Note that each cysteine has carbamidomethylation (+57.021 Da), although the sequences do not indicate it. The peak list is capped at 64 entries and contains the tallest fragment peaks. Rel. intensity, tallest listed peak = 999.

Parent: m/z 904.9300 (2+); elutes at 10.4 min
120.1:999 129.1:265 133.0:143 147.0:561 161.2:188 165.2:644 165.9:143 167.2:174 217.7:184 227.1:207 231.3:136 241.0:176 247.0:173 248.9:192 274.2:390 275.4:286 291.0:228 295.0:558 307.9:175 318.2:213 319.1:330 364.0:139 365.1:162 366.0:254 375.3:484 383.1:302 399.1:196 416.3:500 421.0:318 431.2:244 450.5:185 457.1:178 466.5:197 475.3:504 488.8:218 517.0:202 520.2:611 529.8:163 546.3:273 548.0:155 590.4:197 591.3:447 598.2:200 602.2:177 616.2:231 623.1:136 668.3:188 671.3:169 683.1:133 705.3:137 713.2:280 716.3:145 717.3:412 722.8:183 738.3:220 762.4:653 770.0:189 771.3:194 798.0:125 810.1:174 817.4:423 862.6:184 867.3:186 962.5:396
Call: FCGTSFFTVGDDKTVK - 99%
Mass error: +0.2 ppm
Bonds covered: 9 of 15
Order not fixed by the main ion series: F1-C2, T4-F7, K13-V15
Assigned peaks:
y1 147.0
y4 475.3
y5 590.4
y6 705.3
y7 762.4
y8++ 431.2
y9 962.5
b2 307.9
b3 365.1
y1-H2O 129.1

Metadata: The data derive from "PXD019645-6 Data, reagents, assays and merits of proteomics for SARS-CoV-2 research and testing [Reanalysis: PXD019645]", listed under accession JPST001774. The proteins were cleaved with trypsin. Measured on Orbitrap Fusion Lumos. MS2 resolution: low (0.5 m/z tolerance).